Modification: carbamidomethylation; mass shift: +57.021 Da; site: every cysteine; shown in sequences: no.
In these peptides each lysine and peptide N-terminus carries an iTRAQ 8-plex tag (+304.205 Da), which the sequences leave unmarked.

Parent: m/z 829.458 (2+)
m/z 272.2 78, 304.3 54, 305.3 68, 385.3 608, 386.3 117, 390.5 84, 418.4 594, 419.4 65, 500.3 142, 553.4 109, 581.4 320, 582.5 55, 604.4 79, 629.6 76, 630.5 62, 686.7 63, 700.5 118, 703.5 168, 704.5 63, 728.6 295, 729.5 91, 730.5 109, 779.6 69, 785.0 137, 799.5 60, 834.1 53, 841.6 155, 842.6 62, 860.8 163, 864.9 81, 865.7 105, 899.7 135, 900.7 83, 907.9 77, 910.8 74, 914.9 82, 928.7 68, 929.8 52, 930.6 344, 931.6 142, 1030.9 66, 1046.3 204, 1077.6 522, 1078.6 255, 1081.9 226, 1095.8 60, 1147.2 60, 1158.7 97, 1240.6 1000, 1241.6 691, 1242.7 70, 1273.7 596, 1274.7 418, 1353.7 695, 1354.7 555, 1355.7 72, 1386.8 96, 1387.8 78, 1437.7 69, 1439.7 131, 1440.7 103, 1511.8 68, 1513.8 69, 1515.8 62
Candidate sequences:
1) LYFLSTEDLPR (prob. 0.99)
PTMs: only the fixed ones; Elemental formula: C70[13C]7H120N17[15N]O22; Backbone bonds with an ion: 8 of 10; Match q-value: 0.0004; Source protein: A-type potassium channel modulatory protein DPP6 (Dpp6, P46101); Position in protein: 494-504; Order taken from the database: T6-E7, P10-R11
Assigned peaks: y2 272.2; y3 385.3; y3 iso1 386.3; a1 390.5; b1 418.4; b1 iso1 419.4; y4 500.3; a2 553.4; b2 581.4; b2 iso1 582.5; a3 700.5; b3 728.6; b3 iso1 729.5; y6 730.5; y7-H2O 799.5; b4 841.6; b4 iso1 842.6; b5 928.7; y8 930.6; y8 iso1 931.6; y9 1077.6; y9 iso1 1078.6; b7 1158.7; y10 1240.6; y10 iso1 1241.6; b8 1273.7; b8 iso1 1274.7; b9 1386.8; b9 iso1 1387.8

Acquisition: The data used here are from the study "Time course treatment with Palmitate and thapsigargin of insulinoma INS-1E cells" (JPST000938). Material from Rattus rattus was analysed. Sample conditions: material: INS-1E insulinoma cells; strain: INS-1E. Proteolysis was carried out with trypsin. Spectra were acquired by CID fragmentation; the instrument was LTQ Orbitrap Velos. Fragment masses are of low resolution, good to about 0.5 m/z.